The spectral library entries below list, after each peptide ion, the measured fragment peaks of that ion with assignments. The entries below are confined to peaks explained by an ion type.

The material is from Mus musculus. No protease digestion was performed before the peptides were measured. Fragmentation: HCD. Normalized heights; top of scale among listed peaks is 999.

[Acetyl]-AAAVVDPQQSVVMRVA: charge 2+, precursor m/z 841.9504
(171.113, 21) = y2-H2O
(185.092, 344) = b2
(226.119, 47) = internal PQ
(228.135, 98) = a3
(242.150, 24) = internal AAV
(256.130, 999) = b3
(314.171, 19) = internal VVD
(327.203, 60) = a4
(345.225, 85) = y3
(354.178, 57) = internal PQQ
(355.198, 508) = b4
(387.218, 11) = internal VMR
(441.209, 11) = internal PQQS
(454.267, 59) = b5
(469.205, 11) = internal DPQQ
(476.266, 85) = y4
(549.293, 10) = y10-NH3 2+
(557.806, 80) = y10 2+
(575.334, 82) = y5
(639.347, 11) = internal PQQSVV
(674.403, 21) = y6
(761.435, 46) = y7
(889.494, 36) = y8
(1017.553, 11) = y9
(1114.606, 345) = y10
(1229.633, 144) = y11
(1328.702, 94) = y12
(1427.770, 14) = y13
Conf.: 99%

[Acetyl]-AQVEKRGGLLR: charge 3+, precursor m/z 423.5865
(101.072, 152) = Imm-Q
(102.056, 204) = Imm-E
(114.056, 471) = b1
(175.119, 289) = y1
(214.119, 59) = a2
(242.114, 349) = b2
(336.220, 88) = y6 2+
(385.904, 71) = y10 3+
(391.754, 69) = y7-NH3 2+
(400.268, 739) = y7 2+
(406.223, 72) = b7 2+
(417.911, 62) = precursor-NH3 3+
(455.784, 61) = y8-H2O 2+
(464.789, 559) = y8 2+
(514.323, 999) = y9 2+
(569.347, 136) = y10-H2O 2+
(569.839, 457) = y10-NH3 2+
(578.353, 512) = y10 2+
Conf.: 99%

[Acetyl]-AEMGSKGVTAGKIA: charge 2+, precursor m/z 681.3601
(102.056, 279) = Imm-E
(104.054, 164) = Imm-M
(114.056, 384) = b1
(203.140, 281) = y2
(243.098, 999) = b2
(374.139, 214) = b3
(431.160, 236) = b4
(627.830, 337) = b13-H2O 2+
(636.836, 691) = b13 2+
(802.379, 171) = b8
(988.580, 143) = y11
(1031.484, 135) = b11
(1159.581, 244) = b12
Conf.: 99%

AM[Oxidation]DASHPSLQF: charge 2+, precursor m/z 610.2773
(101.071, 563) = Imm-Q
(110.072, 424) = Imm-H
(120.081, 999) = Imm-F
(155.082, 352) = b2-CH4SO
(166.086, 824) = y1
(219.080, 562) = b2
(270.109, 143) = b3-CH4SO
(276.134, 468) = y2-H2O
(277.118, 490) = y2-NH3
(294.145, 230) = y2
(334.107, 340) = b3
(398.158, 144) = b8-H2O 2+
(411.162, 242) = internal DASH
(426.235, 218) = internal PSLQ
(527.735, 141) = b10 2+
(565.236, 171) = b6-CH4SO
(591.314, 390) = y5
(629.235, 275) = b6
(898.409, 138) = a9
(926.404, 506) = b9
(984.442, 206) = y9-NH3
(1001.469, 500) = y9
(1054.461, 187) = b10
Conf.: 99%

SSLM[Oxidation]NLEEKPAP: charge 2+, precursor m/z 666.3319
(116.071, 999) = y1
(147.077, 128) = a2
(169.098, 372) = y2-H2O
(175.072, 97) = b2
(187.108, 141) = y2
(270.145, 401) = b3-H2O
(284.161, 469) = y3
(288.156, 230) = b3
(297.193, 133) = internal KPA
(375.170, 148) = internal LM[Oxidation]N
(412.256, 235) = y4
(426.236, 92) = internal EKPA
(435.192, 150) = b4
(486.220, 95) = internal NLEE
(504.213, 95) = internal M[Oxidation]NLE
(532.208, 158) = b5-NH3
(541.299, 164) = y5
(645.292, 105) = b6-NH3
(652.331, 85) = y6-H2O
(662.319, 86) = b6
(670.342, 285) = y6
(783.428, 113) = y7
(897.469, 220) = y8
Conf.: 99%